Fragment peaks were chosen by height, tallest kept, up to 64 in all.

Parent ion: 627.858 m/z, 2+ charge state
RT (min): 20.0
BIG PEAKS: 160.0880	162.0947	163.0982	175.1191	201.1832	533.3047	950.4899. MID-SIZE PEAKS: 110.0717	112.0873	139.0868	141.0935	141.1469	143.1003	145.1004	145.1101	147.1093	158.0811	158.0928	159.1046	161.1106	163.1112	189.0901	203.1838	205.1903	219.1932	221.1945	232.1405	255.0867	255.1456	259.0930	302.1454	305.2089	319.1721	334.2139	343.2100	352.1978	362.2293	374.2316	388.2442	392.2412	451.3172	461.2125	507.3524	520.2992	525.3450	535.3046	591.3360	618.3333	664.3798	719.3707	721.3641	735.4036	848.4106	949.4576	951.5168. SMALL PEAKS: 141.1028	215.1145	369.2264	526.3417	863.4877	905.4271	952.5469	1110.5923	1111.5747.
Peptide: [iTRAQ8plex]-SGAAPPTPPR
Chance of being right: 0.90
PTMs: an iTRAQ 8-plex tag on the N-terminus; Chemical formula: C48[13C]7H91N16[15N]O16; Calculated mass: 1253.7035 Da; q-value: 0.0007; Source protein: Latent-transforming growth factor beta-binding protein 2 (LTBP2, Q14767); Precursor neutral mass: 1253.701 Da; Order not fixed by the main ion series: G2-A3, P5-T7
Assignments: {"y1": 175.12, "y3": 369.23, "y6": 664.38, "y7": 735.40, "y9": 863.49, "b1": 392.24, "b3": 520.30, "b4": 591.34, "y1-17": 158.09, "y2-17": 255.15, "y3-17": 352.20, "imm(R-17)": 112.09, "whole tag": 305.21}
Probable second peptide in the scan: [iTRAQ8plex]-TEADTISGR/2 at m/z 627.33, with y2 232.14, y3 319.17, y5 533.30, b2 535.30, y7 719.37, b4 721.36, y8 848.41

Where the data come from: The sample material stems from Homo sapiens. Enzyme: trypsin. The experiment used Q Exactive as its mass spectrometer.